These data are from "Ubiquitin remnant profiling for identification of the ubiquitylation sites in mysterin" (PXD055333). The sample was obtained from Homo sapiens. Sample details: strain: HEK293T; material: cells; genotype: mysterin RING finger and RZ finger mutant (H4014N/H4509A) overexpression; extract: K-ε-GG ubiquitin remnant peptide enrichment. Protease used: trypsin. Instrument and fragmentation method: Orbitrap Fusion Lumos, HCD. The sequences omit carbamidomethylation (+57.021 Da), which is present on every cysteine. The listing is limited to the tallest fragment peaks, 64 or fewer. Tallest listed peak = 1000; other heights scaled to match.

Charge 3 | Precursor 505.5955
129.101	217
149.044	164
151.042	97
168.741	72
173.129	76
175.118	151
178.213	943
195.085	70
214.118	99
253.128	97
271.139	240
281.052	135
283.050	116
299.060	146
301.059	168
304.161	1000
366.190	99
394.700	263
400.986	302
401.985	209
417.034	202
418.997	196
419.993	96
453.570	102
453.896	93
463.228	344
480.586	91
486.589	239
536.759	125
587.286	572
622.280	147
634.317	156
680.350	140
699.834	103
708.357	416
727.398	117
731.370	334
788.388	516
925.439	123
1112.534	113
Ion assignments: y1 +R at 175.118 | y2 +E at 304.161 | y5 +SKD at 634.317 | y6 +P at 731.370 | y6(2+) at 366.190 | y7 +G at 788.388 | y7(2+) at 394.700 | y8 +H at 925.439 | y8(2+) at 463.228 | y9(2+) +F at 536.759 | y10(2+) +T at 587.286 | y11(2+) +K(+114.04) at 708.357 | b5 at 727.398 | y11-NH3(2+) at 699.834
Peptide matches:
#1 VK(+114.04)TFHGPSKDER	near certain
Molecular formula: C65H103N21O21 | Calculated monoisotopic mass: 1513.7637 Da | Precursor error: +0.6 ppm | Explained intensity: 49% | Cleavages seen: 9 of 11 | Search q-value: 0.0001 | Source protein: DNA excision repair protein ERCC-6-like (ERCC6L, Q2NKX8) | Protein's organism: Homo sapiens | Measured neutral mass: 1513.765 Da